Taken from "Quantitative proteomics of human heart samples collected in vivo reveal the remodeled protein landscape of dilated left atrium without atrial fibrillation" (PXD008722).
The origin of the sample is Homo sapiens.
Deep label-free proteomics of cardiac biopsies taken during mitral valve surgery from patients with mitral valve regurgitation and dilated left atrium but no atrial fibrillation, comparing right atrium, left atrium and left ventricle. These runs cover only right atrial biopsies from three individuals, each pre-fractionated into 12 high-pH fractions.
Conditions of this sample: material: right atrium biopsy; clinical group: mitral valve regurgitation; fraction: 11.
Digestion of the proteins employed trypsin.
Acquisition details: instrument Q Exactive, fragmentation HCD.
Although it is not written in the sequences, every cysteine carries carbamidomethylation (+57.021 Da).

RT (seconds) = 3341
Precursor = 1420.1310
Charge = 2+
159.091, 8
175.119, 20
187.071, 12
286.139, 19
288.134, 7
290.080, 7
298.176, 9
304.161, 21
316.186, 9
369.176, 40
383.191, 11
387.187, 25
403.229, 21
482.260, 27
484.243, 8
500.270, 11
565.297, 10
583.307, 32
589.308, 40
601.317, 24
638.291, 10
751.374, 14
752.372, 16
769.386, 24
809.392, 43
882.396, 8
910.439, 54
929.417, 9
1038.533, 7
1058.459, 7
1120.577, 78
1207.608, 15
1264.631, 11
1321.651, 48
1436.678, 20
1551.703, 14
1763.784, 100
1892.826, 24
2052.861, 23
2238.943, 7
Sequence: DAVTLTWCEPDDDGGSPITGYWVER
Chance of being right: 99%
Modifications: only the fixed ones
Formula: C124H179N31O44S
Calculated mass: 2838.2443 Da
Mass error: +1.1 ppm
Backbone bonds with an ion: 21 of 24
Species: Homo sapiens
Precursor neutral mass: 2838.247 Da
Fragment assignments: 175.12 y1, 304.16 y2, 403.23 y3, 589.31 y4, 752.37 y5, 809.39 y6, 910.44 y7, 1120.58 y9, 1207.61 y10, 1264.63 y11, 1321.65 y12, 1436.68 y13, 1551.70 y14, 1763.78 y16, 882.40 y16++, 1892.83 y17, 2052.86 y18, 2238.94 y19, 187.07 b2, 286.14 b3, 387.19 b4, 500.27 b5, 601.32 b6, 369.18 b4-H2O, 482.26 b5-H2O, 583.31 b6-H2O, 769.39 b7-H2O, 929.42 b8-H2O, 1058.46 b9-H2O, 288.13 int TW, 290.08 int CE, 298.18 int SPI, 316.19 int TLT, 159.09 W immonium